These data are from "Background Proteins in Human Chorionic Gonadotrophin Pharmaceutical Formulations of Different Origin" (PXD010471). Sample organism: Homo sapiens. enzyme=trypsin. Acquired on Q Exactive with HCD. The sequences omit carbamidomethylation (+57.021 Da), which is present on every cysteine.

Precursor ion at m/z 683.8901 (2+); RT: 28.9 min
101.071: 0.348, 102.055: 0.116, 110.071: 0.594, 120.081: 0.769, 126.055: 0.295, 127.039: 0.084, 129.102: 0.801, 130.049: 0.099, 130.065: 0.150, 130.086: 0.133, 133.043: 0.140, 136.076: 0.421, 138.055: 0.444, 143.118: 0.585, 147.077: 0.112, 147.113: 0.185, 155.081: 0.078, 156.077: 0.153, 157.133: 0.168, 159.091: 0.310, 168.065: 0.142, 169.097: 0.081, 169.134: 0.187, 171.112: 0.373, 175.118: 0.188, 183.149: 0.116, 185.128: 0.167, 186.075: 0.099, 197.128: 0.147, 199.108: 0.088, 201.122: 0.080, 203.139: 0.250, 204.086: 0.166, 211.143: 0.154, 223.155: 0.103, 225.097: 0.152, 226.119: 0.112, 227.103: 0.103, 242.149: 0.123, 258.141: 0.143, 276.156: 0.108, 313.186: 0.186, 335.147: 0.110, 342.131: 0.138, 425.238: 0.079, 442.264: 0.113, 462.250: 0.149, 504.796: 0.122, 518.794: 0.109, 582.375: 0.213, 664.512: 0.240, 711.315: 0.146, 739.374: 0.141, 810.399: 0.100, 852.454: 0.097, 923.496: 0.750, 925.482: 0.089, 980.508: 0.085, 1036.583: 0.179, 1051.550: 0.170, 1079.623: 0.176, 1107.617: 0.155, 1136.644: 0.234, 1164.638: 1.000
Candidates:
1. IAQLRPEDLAGLA: 99%
Calculated monoisotopic mass: 1365.7616 Da
Error: +2.9 ppm
Explained intensity: 32%
Bonds covered: 7 of 12
Species: Homo sapiens
Precursor neutral mass: 1365.766 Da
Specificity: one end was not made by the enzyme
Ion assignments:
101.071: 0.348 imm. Q, 102.055: 0.116 imm. E, 110.071: 0.594 ?, 120.081: 0.769 ?, 126.055: 0.295 ?, 127.039: 0.084 ?, 129.102: 0.801 ?, 130.049: 0.099 ?, 130.065: 0.150 ?, 130.086: 0.133 ?, 133.043: 0.140 ?, 136.076: 0.421 ?, 138.055: 0.444 ?, 143.118: 0.585 ?, 147.077: 0.112 ?, 147.113: 0.185 ?, 155.081: 0.078 ?, 156.077: 0.153 ?, 157.133: 0.168 a_2, 159.091: 0.310 ?, 168.065: 0.142 ?, 169.097: 0.081 ?, 169.134: 0.187 ?, 171.112: 0.373 ?, 175.118: 0.188 ?, 183.149: 0.116 ?, 185.128: 0.167 b_2, 186.075: 0.099 ?, 197.128: 0.147 ?, 199.108: 0.088 ?, 201.122: 0.080 ?, 203.139: 0.250 y_2, 204.086: 0.166 ?, 211.143: 0.154 ?, 223.155: 0.103 ?, 225.097: 0.152 ?, 226.119: 0.112 ?, 227.103: 0.103 ?, 242.149: 0.123 y_3-H2O, 258.141: 0.143 ?, 276.156: 0.108 ?, 313.186: 0.186 b_3, 335.147: 0.110 ?, 342.131: 0.138 int(PED), 425.238: 0.079 ?, 442.264: 0.113 ?, 462.250: 0.149 b_8++, 504.796: 0.122 ?, 518.794: 0.109 b_9++, 582.375: 0.213 b_5, 664.512: 0.240 ?, 711.315: 0.146 ?, 739.374: 0.141 ?, 810.399: 0.100 ?, 852.454: 0.097 ?, 923.496: 0.750 b_8, 925.482: 0.089 ?, 980.508: 0.085 ?, 1036.583: 0.179 b_9, 1051.550: 0.170 ?, 1079.623: 0.176 a_10, 1107.617: 0.155 b_10, 1136.644: 0.234 a_11, 1164.638: 1.000 b_11